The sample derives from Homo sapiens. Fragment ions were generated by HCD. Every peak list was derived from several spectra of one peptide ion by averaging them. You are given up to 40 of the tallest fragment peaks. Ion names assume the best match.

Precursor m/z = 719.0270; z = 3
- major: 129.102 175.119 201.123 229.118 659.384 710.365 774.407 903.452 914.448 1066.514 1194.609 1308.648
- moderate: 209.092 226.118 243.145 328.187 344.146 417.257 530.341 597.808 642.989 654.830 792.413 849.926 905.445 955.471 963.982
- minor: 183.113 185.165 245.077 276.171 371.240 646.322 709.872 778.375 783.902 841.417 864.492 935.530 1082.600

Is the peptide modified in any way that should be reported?
Negative.

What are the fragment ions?
175.119 (y1 +R), 417.257 (y3 +NK), 530.341 (y4 +I), 659.384 (y5 +E), 774.407 (y6 +D), 903.452 (y7 +E), 1066.514 (y8 +Y), 1194.609 (y9 +K), 597.808 (y9(2+)), 1308.648 (y10 +N), 654.830 (y10(2+)), 792.413 (y12(2+) +FK), 849.926 (y13(2+) +D), 914.448 (y14(2+) +E), 963.982 (y15(2+) +V), 642.989 (y15(3+)), 229.118 (b2 +DL), 328.187 (b3 +V), 646.322 (y10-NH3(2+)), 709.872 (y11-H2O(2+)), 710.365 (y11-NH3(2+)), 783.902 (y12-NH3(2+)), 841.417 (y13-NH3(2+)), 905.445 (y14-H2O(2+)), 955.471 (y15-NH3(2+)), 201.123 (a2), 243.145 (internal KN), 245.077 (internal ED), 276.171 (internal FK), 344.146 (internal VED), 371.240 (internal KNK)

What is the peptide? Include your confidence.
DLVEDFKNKYEDEINKR
Probability: 99%